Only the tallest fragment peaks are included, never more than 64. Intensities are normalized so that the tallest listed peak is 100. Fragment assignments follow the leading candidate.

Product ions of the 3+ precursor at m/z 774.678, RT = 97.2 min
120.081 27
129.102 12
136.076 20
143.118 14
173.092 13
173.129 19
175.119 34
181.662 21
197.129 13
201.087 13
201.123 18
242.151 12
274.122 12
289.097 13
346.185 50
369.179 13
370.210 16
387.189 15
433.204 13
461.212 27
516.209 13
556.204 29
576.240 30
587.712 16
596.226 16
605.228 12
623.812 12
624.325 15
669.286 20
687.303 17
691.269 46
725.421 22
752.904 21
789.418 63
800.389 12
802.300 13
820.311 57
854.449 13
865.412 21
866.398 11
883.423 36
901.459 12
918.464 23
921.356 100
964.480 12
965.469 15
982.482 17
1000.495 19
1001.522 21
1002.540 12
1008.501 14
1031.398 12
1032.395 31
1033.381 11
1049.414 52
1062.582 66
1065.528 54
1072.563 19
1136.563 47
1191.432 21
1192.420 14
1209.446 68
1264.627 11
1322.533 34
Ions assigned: 921.356 [y8]; 1209.446 [y10]; 820.311 [y7]; 1049.414 [y9]; 346.185 [y3]; 691.269 [y6]; 883.423 [b9-H2O]; 1322.533 [y11]; 175.119 [y1]; 1032.395 [y9-NH3]; 576.240 [y5]; 556.204 [b6-H2O]; 461.212 [y4]; 1191.432 [y10-H2O]; 669.286 [b7-H2O]; 173.129 [internal-TV-CO]; 1000.495 [b10]; 201.123 [internal-TV]; 982.482 [b10-H2O]; 687.303 [b7]; 596.226 [y10-H2O 2+]; 1192.420 [y10-NH3]; 516.209 [y9-H2O 2+]; 173.092 [a2]; 802.300 [y7-H2O]; 201.087 [b2]; 289.097 [internal-C(+57.02)Q]; 1031.398 [y9-H2O]; 274.122 [internal-LC(+57.02)]; 605.228 [y10 2+]; 800.389 [b8]; 866.398 [y15-NH3 2+]
Best match: EASGNDLLTVLC(+57.02)QTEDDDGNR
Probability correct: 0.99
Modified residues: carbamidomethylation on C12 | Elemental formula: C91H148N28O41S | Matched intensity: 56% | Bonds covered: 13 of 20 | Source protein: Putative cytochrome P450 136 (cyp136, P9WPM7) | Residues: 267-287 | Taxon: Mycobacterium tuberculosis | Precursor neutral mass: 2321.012 Da | Order not fixed by the main ion series: E1-A2, S3-L7, T9-V10, G19-N20

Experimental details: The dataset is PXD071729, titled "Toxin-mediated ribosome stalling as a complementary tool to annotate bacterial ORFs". Source species: Mycobacterium tuberculosis H37Rv. enzyme=trypsin. Tandem mass spectra were obtained on Orbitrap Eclipse.